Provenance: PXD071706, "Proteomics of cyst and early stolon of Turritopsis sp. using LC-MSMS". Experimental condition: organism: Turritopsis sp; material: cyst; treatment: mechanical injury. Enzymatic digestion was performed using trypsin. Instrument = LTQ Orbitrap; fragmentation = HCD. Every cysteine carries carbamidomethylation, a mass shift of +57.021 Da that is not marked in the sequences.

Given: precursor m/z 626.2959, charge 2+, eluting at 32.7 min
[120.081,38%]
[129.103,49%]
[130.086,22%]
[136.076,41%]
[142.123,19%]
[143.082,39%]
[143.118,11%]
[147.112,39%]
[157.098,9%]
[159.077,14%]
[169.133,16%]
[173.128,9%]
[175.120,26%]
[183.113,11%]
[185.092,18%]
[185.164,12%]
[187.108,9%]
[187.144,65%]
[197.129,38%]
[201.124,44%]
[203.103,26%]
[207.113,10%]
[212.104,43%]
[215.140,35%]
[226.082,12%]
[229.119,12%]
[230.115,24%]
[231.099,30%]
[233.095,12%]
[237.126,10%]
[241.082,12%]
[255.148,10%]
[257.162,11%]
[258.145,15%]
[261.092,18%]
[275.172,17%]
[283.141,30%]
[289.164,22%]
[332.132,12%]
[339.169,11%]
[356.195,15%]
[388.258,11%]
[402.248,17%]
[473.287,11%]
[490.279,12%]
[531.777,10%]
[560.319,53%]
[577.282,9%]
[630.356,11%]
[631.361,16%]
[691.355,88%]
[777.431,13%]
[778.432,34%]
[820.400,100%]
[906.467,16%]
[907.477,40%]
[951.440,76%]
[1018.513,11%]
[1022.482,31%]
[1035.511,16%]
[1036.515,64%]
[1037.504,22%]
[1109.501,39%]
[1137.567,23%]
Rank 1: AASAMEMSAIGGR
Certainty: 0.99
Modified residues: none | Formula: C49H86N16O18S2 | Error: +2.0 ppm | Intensity explained: 37% | Backbone bonds with an ion: 10 of 12 | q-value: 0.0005 | Neutral mass: 1250.577 Da
Explained peaks: {"b2": 143.082, "y1": 175.120, "b3-H2O": 212.104, "b3": 230.115, "b4-H2O": 283.141, "y3": 289.164, "y4": 402.248, "y5": 473.287, "y6": 560.319, "y7": 691.355, "y8": 820.400, "y9": 951.440, "y10": 1022.482, "y11": 1109.501}